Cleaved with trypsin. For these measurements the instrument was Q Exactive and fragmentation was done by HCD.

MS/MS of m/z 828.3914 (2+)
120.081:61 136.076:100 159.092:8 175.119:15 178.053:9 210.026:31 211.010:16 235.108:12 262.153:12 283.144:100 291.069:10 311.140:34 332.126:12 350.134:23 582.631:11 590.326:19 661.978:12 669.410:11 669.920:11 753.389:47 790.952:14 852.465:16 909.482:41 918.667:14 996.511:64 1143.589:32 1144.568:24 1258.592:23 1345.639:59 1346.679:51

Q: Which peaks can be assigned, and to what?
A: 175.119 y1 +R | 262.153 y2 +S | 590.326 y5 +SQI | 753.389 y6 +Y | 852.465 y7 +V | 909.482 y8 +G | 996.511 y9 +S | 1143.589 y10 +F | 1345.639 y12 +SD | 311.140 b2 +YF | 283.144 a2 | 235.108 internal FS | 332.126 internal FSD-H2O | 350.134 internal FSD | 120.081 immonium F | 136.076 immonium Y

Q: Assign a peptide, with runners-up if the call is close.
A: YFSDFSGVYSQISR (firm, 99%)

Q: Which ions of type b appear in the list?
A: b2.

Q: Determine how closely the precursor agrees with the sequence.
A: Calculation gives m/z 828.3886, hence an error of +3.3 ppm.